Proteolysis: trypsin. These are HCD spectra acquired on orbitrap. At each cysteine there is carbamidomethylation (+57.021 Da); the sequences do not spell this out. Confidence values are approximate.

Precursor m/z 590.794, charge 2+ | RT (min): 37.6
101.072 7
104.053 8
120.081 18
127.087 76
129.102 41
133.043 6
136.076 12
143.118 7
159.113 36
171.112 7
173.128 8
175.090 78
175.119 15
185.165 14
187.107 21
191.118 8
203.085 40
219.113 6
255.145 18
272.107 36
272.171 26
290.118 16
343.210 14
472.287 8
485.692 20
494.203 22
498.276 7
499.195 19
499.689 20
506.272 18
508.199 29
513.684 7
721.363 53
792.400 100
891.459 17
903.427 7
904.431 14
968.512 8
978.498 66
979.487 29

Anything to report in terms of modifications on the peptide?
No.

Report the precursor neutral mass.
1179.573 Da, calculated as (m/z − 1.00728) × 2.

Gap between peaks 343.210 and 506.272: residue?
Difference 163.062, in line with tyrosine (Y) (residue mass 163.063).

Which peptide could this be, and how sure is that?
AMSVASQYAPR
How sure: 99%
Competing matches: none found

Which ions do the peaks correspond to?
| m/z | ion |
|---|---|
| 101.072 | immonium Q |
| 104.053 | immonium M |
| 136.076 | immonium Y |
| 143.118 | internal-VA-CO |
| 159.113 | internal-SV-CO |
| 171.112 | internal-VA |
| 175.090 | a2 |
| 175.119 | y1 |
| 187.107 | internal-SV |
| 203.085 | b2 |
| 255.145 | y2-NH3 |
| 272.107 | b3-H2O |
| 272.171 | y2 |
| 290.118 | b3 |
| 343.210 | y3 |
| 506.272 | y4 |
| 721.363 | y6 |
| 792.400 | y7 |
| 891.459 | y8 |
| 978.498 | y9 |

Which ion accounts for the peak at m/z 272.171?
Peak at m/z 272.171, assigned y2: the last 2 residues (PR), charge 1+.

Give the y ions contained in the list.
y1, y2, y3, y4, y6, y7, y8 and y9.

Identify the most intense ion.
You are looking at y7 at m/z 792.400, which corresponds to the last 7 residues (ASQYAPR), charge 1+.

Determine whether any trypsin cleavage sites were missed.
It has none.